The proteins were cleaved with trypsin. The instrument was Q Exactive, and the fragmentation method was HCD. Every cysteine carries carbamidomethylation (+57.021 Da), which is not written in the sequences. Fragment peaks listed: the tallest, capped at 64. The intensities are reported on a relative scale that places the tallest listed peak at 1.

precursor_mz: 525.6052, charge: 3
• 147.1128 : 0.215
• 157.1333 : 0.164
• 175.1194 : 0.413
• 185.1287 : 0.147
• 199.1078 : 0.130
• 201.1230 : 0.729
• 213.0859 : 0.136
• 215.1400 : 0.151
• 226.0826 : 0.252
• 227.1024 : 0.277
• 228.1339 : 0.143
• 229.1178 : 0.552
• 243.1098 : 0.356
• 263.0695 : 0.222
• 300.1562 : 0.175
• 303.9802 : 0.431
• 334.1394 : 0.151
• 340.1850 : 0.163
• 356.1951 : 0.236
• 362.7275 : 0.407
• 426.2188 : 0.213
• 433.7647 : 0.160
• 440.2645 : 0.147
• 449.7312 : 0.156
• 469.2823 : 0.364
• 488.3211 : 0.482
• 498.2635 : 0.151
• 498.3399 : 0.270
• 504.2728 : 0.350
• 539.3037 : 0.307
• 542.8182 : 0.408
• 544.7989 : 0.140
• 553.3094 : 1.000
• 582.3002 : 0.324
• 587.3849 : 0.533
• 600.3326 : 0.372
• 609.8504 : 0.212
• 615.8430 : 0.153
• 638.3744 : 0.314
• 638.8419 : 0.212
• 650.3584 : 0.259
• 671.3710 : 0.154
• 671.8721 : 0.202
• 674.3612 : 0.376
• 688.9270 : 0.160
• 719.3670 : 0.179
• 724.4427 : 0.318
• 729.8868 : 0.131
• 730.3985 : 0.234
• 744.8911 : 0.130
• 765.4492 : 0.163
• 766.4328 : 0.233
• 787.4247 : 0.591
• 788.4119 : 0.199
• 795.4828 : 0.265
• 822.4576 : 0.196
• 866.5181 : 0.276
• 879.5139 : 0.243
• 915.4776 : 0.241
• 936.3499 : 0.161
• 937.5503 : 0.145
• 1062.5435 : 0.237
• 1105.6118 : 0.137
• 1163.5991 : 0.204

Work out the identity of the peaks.
175.1194 -> y1; 488.3211 -> y4; 587.3849 -> y5; 724.4427 -> y6; 362.7275 -> y6^2+; 795.4828 -> y7; 866.5181 -> y8; 433.7647 -> y8^2+; 937.5503 -> y9; 469.2823 -> y9^2+; 542.8182 -> y10^2+; 600.3326 -> y11^2+; 263.0695 -> b2; 504.2728 -> parent-CH4SO^3+; 334.1394 -> int DFA

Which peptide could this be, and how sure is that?
M(ox)DLDFAAAHVTVLR (prob. 99%)

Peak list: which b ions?
b2.

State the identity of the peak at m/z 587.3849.
m/z 587.3849: y5, the last 5 residues (VTVLR), charge 1+.

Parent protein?
Leucine rich repeat containing 47 (LRRC47, A0AAA9TA93), residues 640 to 653.